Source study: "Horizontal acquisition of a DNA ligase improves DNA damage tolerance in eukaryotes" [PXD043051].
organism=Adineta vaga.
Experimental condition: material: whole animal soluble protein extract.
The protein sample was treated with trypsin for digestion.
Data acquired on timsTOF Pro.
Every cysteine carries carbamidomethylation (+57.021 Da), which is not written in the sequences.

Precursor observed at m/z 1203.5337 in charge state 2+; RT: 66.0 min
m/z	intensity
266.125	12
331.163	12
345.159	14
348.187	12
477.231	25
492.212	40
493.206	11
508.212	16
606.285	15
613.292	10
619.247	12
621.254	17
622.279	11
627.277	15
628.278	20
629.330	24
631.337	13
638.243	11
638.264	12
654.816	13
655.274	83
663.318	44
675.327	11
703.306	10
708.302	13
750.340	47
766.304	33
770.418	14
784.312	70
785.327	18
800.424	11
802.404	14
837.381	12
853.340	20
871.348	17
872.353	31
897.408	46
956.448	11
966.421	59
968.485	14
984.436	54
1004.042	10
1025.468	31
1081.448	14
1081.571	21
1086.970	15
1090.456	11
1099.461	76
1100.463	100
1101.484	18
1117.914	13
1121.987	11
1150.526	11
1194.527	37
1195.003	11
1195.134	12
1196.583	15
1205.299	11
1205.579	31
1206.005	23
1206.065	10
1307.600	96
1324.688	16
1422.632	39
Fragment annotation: {"331.163": "y3-NH3", "345.159": "b3-H2O", "348.187": "y3", "477.231": "y4", "492.212": "b4", "627.277": "a5", "638.243": "b5-NH3", "655.274": "b5", "663.318": "y5", "703.306": "y12-NH3++", "750.340": "y6", "766.304": "b6-H2O", "784.312": "b6", "853.340": "b7-H2O", "871.348": "b7", "897.408": "y7", "966.421": "b8-H2O", "984.436": "b8", "1025.468": "y8", "1081.448": "b9-H2O", "1099.461": "b9", "1100.463": "b9 isotope", "1194.527": "p-H2O++", "1195.003": "p-NH3++", "1307.600": "y11", "1422.632": "y12"}
Best candidate: FSQEYESIDPGQQFSWENSK, high, 99%
Molecular formula: C107H148N26O38
Bond coverage: 12 of 19
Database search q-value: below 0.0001
Observed mass: 2405.053 Da
Stretches of unproven order: F1-E4, P10-Q12, N18-K20